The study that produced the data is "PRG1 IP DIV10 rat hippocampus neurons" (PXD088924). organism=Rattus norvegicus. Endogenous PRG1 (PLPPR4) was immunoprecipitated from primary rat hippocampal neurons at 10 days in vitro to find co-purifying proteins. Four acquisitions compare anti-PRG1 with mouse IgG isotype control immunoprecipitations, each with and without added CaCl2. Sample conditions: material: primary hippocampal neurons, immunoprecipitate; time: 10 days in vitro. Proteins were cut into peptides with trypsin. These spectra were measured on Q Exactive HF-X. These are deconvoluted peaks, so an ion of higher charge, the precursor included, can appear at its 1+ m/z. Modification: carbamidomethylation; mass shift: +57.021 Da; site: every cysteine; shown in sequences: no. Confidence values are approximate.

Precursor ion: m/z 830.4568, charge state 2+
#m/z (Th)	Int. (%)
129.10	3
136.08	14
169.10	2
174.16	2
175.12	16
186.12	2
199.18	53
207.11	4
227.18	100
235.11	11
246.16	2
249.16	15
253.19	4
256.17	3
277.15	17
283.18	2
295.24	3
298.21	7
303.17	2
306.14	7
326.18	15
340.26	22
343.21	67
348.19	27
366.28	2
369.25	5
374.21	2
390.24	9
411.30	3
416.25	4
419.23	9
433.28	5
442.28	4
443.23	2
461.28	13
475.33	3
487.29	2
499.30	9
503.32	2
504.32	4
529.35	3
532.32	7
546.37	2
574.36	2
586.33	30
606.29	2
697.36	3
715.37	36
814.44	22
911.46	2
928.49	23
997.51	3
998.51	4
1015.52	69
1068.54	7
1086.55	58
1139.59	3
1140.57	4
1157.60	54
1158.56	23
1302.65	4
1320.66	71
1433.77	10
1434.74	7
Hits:
* LLIYAGSNLESGVPAR 0.75
Explained peaks:
136.08: Imm-Y
169.10: int(PA)
175.12: y(1)
199.18: a(2)
207.11: int(YA-CO)
227.18: b(2)
235.11: int(YA)
246.16: y(2)
249.16: int(IY-CO)
277.15: int(IY)
326.18: y(3)-NH3
340.26: b(3)
343.21: y(3)
348.19: int(IYA)
442.28: y(4)
461.28: int(LIYA)
499.30: y(5)
503.32: b(4)
546.37: a(5)
574.36: b(5)
586.33: y(6)
697.36: y(7)-H2O
715.37: y(7)
814.44: b(8)-H2O
1068.54: y(11)-H2O
1086.55: y(11)
1140.57: y(12)-NH3
1157.60: y(12)
1302.65: y(13)-H2O
1320.66: y(13)